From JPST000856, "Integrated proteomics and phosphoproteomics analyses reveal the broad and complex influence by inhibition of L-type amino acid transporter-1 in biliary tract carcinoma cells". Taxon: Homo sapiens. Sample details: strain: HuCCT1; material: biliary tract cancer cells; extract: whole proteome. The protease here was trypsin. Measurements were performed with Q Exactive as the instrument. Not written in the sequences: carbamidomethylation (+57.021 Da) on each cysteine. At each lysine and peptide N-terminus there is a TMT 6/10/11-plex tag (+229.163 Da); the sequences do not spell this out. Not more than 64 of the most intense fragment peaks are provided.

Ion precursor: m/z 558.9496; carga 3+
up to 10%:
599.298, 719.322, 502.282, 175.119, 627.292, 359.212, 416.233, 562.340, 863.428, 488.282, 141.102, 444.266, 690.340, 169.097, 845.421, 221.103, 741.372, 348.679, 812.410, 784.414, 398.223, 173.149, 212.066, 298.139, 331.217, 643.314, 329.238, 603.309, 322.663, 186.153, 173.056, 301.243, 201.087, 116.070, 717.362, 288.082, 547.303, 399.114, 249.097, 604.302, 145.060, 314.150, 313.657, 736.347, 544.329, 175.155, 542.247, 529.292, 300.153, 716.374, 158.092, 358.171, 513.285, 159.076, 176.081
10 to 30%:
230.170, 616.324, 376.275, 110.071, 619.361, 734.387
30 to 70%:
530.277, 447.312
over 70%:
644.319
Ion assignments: 141.102 int(PA-CO) | 145.060 int(N(+0.98)G-CO) | 169.097 int(PA) | 173.056 int(N(+0.98)G) | 201.087 int(AE) | 230.170 cleaved tag | 288.082 int(N(+0.98)GD) | 298.139 int(PAE) | 331.217 a1 | 359.212 b1 | 376.275 y1 | 398.223 b2-H2O | 416.233 b2 | 447.312 y2 | 502.282 a3 | 530.277 b3 | 544.329 y3-H2O | 562.340 y3 | 616.324 a4 | 619.361 y4 | 627.292 b4-NH3 | 644.319 b4 | 716.374 y5-H2O | 717.362 y5-NH3 | 734.387 y5 | 741.372 b5 | 784.414 a6 | 812.410 b6 | 845.421 y6-H2O | 863.428 y6
Likeliest peptide: EGNNPAEN(+0.98)GDAK 0.99
Theoretical neutral mass: 1673.8262 Da
Matched intensity: 76%
Cleavages seen: 11 of 11
From protein: Non-histone chromosomal protein HMG-17 (HMGN2, P05204)
Order not shown by the fragments: none